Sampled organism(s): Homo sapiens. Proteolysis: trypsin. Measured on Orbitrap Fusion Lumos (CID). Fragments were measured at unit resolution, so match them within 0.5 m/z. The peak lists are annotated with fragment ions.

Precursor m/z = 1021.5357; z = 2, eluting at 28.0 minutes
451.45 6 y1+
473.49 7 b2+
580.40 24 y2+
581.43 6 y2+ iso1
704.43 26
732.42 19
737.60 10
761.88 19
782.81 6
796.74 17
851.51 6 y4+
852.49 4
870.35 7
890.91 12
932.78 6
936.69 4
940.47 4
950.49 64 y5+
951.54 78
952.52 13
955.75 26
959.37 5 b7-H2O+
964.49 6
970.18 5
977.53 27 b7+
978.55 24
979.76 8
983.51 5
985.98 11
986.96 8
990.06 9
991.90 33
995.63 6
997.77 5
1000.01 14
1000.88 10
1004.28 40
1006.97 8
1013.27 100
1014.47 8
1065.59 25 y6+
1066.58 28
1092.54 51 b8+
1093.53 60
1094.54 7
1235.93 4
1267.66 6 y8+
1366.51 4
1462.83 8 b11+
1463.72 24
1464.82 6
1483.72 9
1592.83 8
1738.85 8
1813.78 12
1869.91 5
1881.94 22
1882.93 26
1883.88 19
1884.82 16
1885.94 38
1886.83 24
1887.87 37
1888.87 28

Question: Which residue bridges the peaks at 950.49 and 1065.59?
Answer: Gap 115.10: aspartate (D), residue mass 115.03.

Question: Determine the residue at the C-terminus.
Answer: Lysine, K.

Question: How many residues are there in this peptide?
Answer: Residue count: 13.

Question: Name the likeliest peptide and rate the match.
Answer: [+304.2071]-PASTNSDDVRDEK[+304.2071], almost certain